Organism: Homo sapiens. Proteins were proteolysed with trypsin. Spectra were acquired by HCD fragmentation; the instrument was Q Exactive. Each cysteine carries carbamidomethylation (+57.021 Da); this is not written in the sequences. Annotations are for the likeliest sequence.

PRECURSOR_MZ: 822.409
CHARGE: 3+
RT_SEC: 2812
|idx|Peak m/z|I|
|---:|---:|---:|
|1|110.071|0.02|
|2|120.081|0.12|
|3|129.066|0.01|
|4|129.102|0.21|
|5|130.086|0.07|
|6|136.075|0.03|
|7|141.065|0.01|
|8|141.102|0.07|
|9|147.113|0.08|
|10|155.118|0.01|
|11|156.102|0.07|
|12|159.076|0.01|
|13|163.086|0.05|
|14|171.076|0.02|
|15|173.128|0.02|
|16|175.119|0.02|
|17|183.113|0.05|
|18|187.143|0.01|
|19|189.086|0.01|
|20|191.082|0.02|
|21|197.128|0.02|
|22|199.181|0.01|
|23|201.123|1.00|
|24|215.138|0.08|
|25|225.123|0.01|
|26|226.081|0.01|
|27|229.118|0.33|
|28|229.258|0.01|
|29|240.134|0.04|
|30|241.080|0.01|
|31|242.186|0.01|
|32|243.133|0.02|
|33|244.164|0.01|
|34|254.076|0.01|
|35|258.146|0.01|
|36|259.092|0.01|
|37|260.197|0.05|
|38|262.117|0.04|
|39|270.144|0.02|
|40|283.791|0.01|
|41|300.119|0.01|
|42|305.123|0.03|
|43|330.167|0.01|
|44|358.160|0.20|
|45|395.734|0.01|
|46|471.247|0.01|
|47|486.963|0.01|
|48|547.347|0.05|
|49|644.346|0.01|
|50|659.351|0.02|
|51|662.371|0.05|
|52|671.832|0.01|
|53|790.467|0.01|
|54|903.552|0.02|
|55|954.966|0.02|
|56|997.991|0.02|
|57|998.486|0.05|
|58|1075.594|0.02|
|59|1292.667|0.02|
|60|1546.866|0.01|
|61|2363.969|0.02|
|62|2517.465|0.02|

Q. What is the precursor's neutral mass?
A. Mass (neutral) 2464.205 Da, computed as (m/z − 1.00728) × 3.

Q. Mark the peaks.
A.
m/z 147.113: y1
m/z 260.197: y2
m/z 187.143: y3^2
m/z 547.347: y5
m/z 662.371: y6
m/z 790.467: y7
m/z 395.734: y7^2
m/z 903.552: y8
m/z 1075.594: y10
m/z 997.991: y18^2
m/z 229.118: b2
m/z 358.160: b3
m/z 471.247: b4
m/z 129.102: y1-18
m/z 130.086: y1-17
m/z 242.186: y2-18
m/z 201.123: a2
m/z 330.167: a3
m/z 141.065: int TG-18
m/z 159.076: int TG
m/z 171.076: int ST-18
m/z 189.086: int ST
m/z 215.138: int IE-28
m/z 225.123: int IE-18
m/z 240.134: int EK-18
m/z 241.080: int EE-18
m/z 243.133: int IE
m/z 258.146: int EK
m/z 259.092: int EE

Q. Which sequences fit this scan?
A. DIEISTEEEKDTGDLKDSSLLK, confident

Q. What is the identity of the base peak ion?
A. The identity of the m/z 201.123 peak is a2: the first 2 residues (DI), charge 1+, minus CO.

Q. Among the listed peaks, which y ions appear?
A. y1, y2, y3, y5, y6, y7, y8, y10 and y18.

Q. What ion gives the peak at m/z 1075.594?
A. m/z 1075.594 represents y10, namely the last 10 residues (GDLKDSSLLK), charge 1+.

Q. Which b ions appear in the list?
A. b2, b3 and b4.